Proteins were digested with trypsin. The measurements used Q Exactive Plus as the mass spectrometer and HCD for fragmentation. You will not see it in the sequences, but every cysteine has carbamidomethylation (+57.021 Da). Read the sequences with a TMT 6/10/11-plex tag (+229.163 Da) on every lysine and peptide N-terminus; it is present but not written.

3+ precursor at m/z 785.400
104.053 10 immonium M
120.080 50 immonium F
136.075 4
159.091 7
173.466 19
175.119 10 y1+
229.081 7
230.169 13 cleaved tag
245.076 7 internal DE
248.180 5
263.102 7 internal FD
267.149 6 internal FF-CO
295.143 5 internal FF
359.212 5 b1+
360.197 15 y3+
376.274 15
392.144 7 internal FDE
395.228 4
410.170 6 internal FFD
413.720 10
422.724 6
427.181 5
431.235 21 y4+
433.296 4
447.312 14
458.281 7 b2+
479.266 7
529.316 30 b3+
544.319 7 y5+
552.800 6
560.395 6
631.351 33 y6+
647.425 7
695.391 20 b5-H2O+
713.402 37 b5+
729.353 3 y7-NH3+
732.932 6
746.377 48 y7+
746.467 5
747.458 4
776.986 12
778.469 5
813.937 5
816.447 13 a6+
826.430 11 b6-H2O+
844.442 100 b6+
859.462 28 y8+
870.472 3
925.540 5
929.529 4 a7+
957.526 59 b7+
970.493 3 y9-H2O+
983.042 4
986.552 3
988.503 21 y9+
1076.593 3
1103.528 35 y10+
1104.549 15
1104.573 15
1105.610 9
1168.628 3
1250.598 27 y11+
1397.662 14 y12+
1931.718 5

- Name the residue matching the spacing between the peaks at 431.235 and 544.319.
  The residue mass of leucine or isoleucine (L/I) is 113.084, which matches the gap of 113.084.

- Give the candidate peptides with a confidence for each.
  EVAPSMIFFDEIDSIAGQR
Confidence: almost certain